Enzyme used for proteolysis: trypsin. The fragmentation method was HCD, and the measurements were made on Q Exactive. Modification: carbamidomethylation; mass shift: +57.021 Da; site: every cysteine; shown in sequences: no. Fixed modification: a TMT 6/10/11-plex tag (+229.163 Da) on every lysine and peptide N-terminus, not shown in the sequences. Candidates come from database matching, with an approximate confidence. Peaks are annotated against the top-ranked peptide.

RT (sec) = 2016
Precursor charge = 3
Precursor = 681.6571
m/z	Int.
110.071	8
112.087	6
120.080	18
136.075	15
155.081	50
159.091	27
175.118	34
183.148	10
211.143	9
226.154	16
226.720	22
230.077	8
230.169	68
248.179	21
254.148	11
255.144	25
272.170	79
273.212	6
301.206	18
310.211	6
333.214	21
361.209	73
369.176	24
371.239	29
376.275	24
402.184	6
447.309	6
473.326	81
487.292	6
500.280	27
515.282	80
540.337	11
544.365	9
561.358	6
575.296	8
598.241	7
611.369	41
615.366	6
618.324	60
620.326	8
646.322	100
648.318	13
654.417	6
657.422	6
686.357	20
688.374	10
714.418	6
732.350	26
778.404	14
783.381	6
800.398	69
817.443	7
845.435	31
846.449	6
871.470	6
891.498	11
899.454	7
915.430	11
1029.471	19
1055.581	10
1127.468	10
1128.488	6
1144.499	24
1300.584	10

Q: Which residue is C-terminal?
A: R, arginine.

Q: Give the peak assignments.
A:
- y1 +R, 175.118
- y2 +P, 272.170
- y3 +V, 371.239
- y4 +E, 500.280
- y5 +W, 686.357
- y7 +DN, 915.430
- y8 +N, 1029.471
- y9 +D, 1144.499
- y11 +GV, 1300.584
- b1 +M, 361.209
- b3 +PG, 515.282
- b4 +M, 646.322
- b6 +PG, 800.398
- y2-NH3, 255.144
- y6-NH3, 783.381
- y9-NH3, 1127.468
- a1, 333.214
- a3, 487.292
- a4, 618.324
- int PG, 155.081
- int DN, 230.077
- int PGV, 254.148
- int PGVD, 369.176
- int PGVDND, 598.241
- imm(R-NH3), 112.087
- imm(W), 159.091
- intact tag, 230.169
- y9-NH3 isotope, 1128.488

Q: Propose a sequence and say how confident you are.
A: MPGMPGVDNDNWEVPR
Match confidence: very high, 99%

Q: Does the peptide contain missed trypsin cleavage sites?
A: Zero.

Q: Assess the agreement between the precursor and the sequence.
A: Compared with the calculated m/z (681.6590), the error amounts to -2.8 ppm.